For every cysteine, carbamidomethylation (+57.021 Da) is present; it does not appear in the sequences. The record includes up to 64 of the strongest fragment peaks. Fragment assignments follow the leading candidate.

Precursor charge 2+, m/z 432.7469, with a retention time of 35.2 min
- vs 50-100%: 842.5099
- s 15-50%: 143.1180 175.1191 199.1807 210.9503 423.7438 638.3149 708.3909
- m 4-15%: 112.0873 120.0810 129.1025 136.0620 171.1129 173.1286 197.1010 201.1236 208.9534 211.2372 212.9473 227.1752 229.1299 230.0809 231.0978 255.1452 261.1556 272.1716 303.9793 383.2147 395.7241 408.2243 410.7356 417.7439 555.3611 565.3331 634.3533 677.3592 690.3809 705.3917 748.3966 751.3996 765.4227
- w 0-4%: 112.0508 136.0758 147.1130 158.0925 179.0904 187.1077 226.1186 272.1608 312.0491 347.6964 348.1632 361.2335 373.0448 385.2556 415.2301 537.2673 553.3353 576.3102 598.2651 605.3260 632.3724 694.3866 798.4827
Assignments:
147.1130 y1
638.3149 y6
751.3996 y7
227.1752 b2
129.1025 y1-H2O
199.1807 a2
423.7438 precursor-H2O²⁺
136.0758 immonium Y
Peptide call: IIGGVDYK [speculative, 35%]; else ILSEKM(ox)K [speculative, 25%]
The evidence is split between these peptides.
Neutral mass: 863.479 Da

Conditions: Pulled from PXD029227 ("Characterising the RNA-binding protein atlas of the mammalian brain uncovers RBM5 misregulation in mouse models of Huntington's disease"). The sample originates from Mus musculus. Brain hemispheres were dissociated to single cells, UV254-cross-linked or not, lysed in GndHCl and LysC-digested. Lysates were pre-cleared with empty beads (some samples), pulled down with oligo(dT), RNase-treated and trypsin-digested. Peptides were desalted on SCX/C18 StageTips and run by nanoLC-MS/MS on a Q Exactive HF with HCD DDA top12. Conditions of this sample: material: brain hemisphere dissociated cells; genotype: wild type (R6/2 littermate); treatment: not cross-linked; extract: oligo(dT) pull-down of RNA-bound peptides; method: Q Exactive HF, C18 nanoLC, DDA. Digestion was done with trypsin. The technique used to fragment the peptides was HCD.